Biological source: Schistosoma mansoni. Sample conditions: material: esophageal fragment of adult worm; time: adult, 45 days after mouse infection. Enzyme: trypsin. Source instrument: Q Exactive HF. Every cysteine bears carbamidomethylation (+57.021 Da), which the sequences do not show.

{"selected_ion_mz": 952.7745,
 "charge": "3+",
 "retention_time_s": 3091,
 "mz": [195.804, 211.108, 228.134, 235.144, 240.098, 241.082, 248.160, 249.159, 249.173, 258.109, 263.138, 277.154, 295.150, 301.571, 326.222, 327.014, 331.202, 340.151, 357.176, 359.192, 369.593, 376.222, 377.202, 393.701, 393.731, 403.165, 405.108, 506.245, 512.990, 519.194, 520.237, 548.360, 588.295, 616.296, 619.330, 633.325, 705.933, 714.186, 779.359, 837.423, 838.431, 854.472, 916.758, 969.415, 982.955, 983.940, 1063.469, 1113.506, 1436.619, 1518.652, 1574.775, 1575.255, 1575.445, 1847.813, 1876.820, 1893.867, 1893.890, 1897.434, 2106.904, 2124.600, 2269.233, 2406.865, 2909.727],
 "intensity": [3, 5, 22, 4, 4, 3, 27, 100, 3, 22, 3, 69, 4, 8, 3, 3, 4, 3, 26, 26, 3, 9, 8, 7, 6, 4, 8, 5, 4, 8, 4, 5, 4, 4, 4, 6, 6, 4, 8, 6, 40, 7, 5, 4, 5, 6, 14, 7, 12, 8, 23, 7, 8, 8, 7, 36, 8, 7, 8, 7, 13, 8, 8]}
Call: LYVQEVCAPGFRPCGSQQCLEETK
Chance of being right: 0.90
Other candidates: none found
Chemical formula: C121H190N34O40S3 | Calculated mass: 2855.3041 Da | Precursor error: -0.8 ppm | Explained intensity: 59% | Bonds covered: 11 of 23 | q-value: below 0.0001 | Neutral mass: 2855.302 Da | Residues the ladder does not order: L1-Y2, Q4-E5, V6-C7, P9-R12, P13-Q18, T23-K24
Assigned peaks: 228.134: int VQ, 235.144: int YV-CO, 240.098: int QE-H2O, 248.160: y2, 249.159: a2, 258.109: int QE, 263.138: int YV, 277.154: b2, 357.176: int VQE, 359.192: y3-H2O, 376.222: b3, 377.202: y3, 403.165: int CLE, 506.245: y4, 520.237: int YVQE, 616.296: b5-NH3, 619.330: y5, 633.325: b5, 779.359: y6, 982.955: y17++, 1436.619: y12, 1876.820: y16-NH3, 1893.867: y16, 2106.904: y18-H2O